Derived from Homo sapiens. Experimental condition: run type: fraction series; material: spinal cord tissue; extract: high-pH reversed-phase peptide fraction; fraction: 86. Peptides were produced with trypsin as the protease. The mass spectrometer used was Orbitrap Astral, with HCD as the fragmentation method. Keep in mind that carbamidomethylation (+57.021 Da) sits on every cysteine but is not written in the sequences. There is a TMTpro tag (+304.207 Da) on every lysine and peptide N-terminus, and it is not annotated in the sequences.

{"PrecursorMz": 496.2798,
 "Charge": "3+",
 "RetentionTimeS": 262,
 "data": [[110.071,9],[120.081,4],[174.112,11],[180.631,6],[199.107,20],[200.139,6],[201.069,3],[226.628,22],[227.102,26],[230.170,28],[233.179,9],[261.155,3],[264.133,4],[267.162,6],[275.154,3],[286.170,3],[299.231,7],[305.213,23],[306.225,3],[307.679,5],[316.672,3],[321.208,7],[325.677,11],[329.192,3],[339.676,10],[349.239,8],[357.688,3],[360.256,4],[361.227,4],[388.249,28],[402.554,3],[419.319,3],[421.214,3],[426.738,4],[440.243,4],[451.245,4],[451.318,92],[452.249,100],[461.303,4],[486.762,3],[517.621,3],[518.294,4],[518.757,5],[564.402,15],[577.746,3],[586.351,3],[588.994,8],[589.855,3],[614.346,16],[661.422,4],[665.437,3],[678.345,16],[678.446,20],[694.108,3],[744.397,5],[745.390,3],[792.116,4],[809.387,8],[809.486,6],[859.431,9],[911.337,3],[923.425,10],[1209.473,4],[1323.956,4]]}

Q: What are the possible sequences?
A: M(ox)PEMNIK - confident, 99%

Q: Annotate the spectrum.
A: y1 at 451.318; y2 at 564.402; y3 at 678.446; y4 at 809.486; y6++ at 518.294; b1 at 452.249; b3 at 678.345; b4 at 809.387; b5 at 923.425; y3-NH3 at 661.422; b3-CH4SO at 614.346; b4-CH4SO at 745.390; b5-CH4SO at 859.431; internal PE-CO at 199.107; internal PE at 227.102; tag ion at 305.213

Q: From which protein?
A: Neuroblast differentiation-associated protein AHNAK (AHNAK, Q09666), residues 808 to 814.

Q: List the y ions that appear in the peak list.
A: y1, y2, y3, y4 and y6.

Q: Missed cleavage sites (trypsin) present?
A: Missed cleavages: none.

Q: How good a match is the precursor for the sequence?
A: By calculation the m/z is 496.2800, which means an error of -0.3 ppm.